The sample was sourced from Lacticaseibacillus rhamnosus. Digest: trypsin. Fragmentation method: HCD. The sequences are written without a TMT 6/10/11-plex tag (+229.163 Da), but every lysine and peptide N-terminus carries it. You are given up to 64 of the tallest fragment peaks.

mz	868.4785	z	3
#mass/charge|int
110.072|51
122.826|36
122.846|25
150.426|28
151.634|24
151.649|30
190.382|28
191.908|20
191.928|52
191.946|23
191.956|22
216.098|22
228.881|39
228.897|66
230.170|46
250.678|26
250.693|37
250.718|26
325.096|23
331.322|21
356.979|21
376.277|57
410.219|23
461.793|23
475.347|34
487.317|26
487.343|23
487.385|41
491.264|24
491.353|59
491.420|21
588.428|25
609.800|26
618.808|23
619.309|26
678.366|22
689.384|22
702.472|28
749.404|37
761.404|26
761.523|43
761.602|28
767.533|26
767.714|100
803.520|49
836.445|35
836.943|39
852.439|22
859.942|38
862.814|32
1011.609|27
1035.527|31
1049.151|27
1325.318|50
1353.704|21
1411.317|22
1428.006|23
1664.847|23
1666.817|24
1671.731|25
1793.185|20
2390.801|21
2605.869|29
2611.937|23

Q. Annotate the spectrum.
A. immonium H (110.072) | tag ion (230.170) | y1+ (376.277) | y6-H2O++ (461.793) | y2+ (475.347) | y3+ (588.428) | b4+ (678.366) | y4+ (702.472) | b5+ (749.404) | y5+ (803.520) | b6+ (836.445) | prec-NH3+++ (862.814) | y7+ (1011.609) | b8+ (1035.527)

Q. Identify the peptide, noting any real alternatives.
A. GDYLASQANSALTAAHTNLVK
Posterior probability: 0.99